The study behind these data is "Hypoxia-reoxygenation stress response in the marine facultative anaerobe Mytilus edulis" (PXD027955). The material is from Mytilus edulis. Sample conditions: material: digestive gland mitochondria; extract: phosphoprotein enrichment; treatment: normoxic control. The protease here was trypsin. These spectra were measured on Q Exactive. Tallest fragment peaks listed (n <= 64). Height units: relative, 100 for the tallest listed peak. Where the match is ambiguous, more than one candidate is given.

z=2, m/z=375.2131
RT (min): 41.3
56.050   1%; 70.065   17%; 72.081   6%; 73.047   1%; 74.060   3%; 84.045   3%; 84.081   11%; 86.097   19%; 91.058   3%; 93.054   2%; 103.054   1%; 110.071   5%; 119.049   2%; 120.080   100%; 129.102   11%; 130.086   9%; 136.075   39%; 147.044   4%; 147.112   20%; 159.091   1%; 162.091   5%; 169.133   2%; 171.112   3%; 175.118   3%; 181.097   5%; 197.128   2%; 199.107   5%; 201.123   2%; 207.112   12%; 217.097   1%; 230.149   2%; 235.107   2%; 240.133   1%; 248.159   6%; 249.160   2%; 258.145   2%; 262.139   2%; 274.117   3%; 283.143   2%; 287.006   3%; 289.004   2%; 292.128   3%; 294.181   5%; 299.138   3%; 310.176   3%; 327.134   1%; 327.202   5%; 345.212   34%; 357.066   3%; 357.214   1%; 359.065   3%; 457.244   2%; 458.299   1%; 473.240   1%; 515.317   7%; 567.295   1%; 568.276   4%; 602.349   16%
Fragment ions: 70.065 -> imm(P), 74.060 -> imm(T), 84.081 -> imm(K-NH3), 86.097 -> imm(L/I), 120.080 -> imm(F), 129.102 -> y1-H2O, 130.086 -> y1-NH3, 147.112 -> y1, 171.112 -> internal GL, 181.097 -> internal PT-H2O, 199.107 -> internal PT, 207.112 -> a2, 217.097 -> b2-H2O, 230.149 -> y2-H2O, 235.107 -> b2, 240.133 -> internal SGL-H2O, 248.159 -> y2, 249.160 -> y5-H2O^2, 258.145 -> internal SGL, 274.117 -> b3-H2O, 292.128 -> b3, 327.202 -> y3-H2O, 345.212 -> y3, 458.299 -> y4, 515.317 -> y5, 602.349 -> y6
Putative peptide: FSGLPTK
Match confidence: 0.99
Modifications: none
Calculated monoisotopic mass: 748.4119 Da
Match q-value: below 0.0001
Stretches of unproven order: none